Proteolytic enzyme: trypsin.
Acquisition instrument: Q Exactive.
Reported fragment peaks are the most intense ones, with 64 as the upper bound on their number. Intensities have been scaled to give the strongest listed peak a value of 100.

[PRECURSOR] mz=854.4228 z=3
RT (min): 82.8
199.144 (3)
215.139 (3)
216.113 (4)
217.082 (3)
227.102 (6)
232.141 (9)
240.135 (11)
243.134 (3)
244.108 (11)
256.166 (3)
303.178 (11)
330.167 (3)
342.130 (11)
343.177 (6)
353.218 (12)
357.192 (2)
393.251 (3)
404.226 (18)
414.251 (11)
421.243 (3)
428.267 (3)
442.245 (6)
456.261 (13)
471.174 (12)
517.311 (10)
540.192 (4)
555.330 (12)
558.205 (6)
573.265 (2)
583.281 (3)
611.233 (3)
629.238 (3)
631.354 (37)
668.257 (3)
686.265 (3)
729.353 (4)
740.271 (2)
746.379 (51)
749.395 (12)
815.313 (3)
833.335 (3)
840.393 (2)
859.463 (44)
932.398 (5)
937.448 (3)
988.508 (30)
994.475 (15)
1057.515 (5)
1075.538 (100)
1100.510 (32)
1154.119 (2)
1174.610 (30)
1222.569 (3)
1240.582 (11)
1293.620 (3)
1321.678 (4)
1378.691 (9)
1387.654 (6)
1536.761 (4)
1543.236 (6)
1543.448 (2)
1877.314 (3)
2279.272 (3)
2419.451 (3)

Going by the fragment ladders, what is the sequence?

Taking the precursor at m/z 854.4228 with its charge of 3+, we get a neutral mass of 2560.247 Da.

Series: y; read from: C-terminus; start: water plus a proton (19.018):
y2 232.141: +213.123 = a gap that may be G + R, or N + V (this step gives no order)
y3 303.178: +71.037 = A
y4 404.226: +101.048 = T
y5 517.311: +113.085 = L/I
y6 631.354: +114.043 = N
y7 746.379: +115.025 = D
y8 859.463: +113.084 = L/I
y9 988.508: +129.045 = E
y10 1075.538: +87.030 = S
y11 1174.610: +99.072 = V
y12 1321.678: +147.068 = F
y13 1378.691: +57.013 = G
y15 1536.761: +158.070 = a gap that may be A + S, or G + T (this step gives no order)
What is left from the last y ion to MH+: 1024.49 = a stretch of undetermined residues

From a start of one proton (1.007), the b ions read from the N-terminal end:
b2 199.144: +198.137 = a gap consistent with V + V
b3 256.166: +57.022 = G
b4 442.245: +186.079 = W
b5 555.330: +113.085 = L/I
b ion 1240.582: +685.252 = a stretch of undetermined residues
b ion 1387.654: +147.072 = F

Joining the ladders at b 555.330 and y 1536.761: 470.17 = a stretch of undetermined residues

What the steps support is <198.137>GWL<470.17><158.070>GFVSELDNLTA<213.123>; they leave the rest open. Leu and Ile weigh the same, so both are written L.

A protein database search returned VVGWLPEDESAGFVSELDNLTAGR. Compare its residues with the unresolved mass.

VV weighs 198.137, for the gap of 198.137.
PEDE weighs 470.165, for the gap of 470.17.
SA weighs 158.069, for the gap of 158.070.
GR weighs 213.123, for the gap of 213.123.
Whole peptide: calculated 2560.245 Da, measured 2560.247.

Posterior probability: 99%
Peak identities: {"b(2)": 199.144, "int LT": 215.139, "int GW-CO": 216.113, "int ES": 217.082, "int PE": 227.102, "y(2)": 232.141, "int EL": 243.134, "int GW": 244.108, "b(3)": 256.166, "y(3)": 303.178, "int SEL": 330.167, "int PED": 342.130, "int VGW": 343.177, "int GWL": 357.192, "y(4)": 404.226, "a(4)": 414.251, "b(4)": 442.245, "int VGWL": 456.261, "int PEDE": 471.174, "y(5)": 517.311, "b(5)": 555.330, "int PEDES": 558.205, "int PEDESA": 629.238, "y(6)": 631.354, "y(7)-NH3": 729.353, "y(7)": 746.379, "y(8)": 859.463, "y(9)": 988.508, "y(10)": 1075.538, "y(11)": 1174.610, "b(12)-H2O": 1222.569, "b(12)": 1240.582, "y(12)": 1321.678, "y(13)": 1378.691, "b(13)": 1387.654, "y(15)": 1536.761}